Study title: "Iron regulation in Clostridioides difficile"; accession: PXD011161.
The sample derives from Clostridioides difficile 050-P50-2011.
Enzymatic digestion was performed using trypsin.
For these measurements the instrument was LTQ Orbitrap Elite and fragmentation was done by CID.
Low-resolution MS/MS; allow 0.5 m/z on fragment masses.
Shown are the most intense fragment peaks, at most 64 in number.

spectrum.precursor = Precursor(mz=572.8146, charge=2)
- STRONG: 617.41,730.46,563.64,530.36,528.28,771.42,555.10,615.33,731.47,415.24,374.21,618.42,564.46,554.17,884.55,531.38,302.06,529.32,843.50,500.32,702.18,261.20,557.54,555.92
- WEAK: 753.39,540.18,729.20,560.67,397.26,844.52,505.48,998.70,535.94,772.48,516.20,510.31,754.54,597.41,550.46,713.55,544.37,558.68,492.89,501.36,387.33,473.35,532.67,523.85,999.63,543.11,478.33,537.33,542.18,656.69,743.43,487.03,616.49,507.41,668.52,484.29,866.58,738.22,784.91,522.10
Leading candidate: GDEILSGVINK
Estimated confidence: 0.99
Modified residues: none; Chemical formula: C49H85N13O18; Calculated monoisotopic mass: 1143.6136 Da; Bonds covered: 9 of 10; Order taken from the database: N10-K11
Fragment ions: y6 (617.41), y7 (730.46), prec-18(2+) (563.64), y5 (530.36), b5 (528.28), b8 (771.42), b6 (615.33), y7+i (731.47), b4 (415.24), y3 (374.21), y6+i (618.42), b9 (884.55), y5+i (531.38), b3 (302.06), b5+i (529.32), y8 (843.50), y2 (261.20), b8-18 (753.39), b4-18 (397.26), b8+i (772.48), b5-18 (510.31), b6-18 (597.41), y10(2+) (544.37), y4 (473.35), a8 (743.43), y9(2+) (487.03), b6+i (616.49), b9-18 (866.58)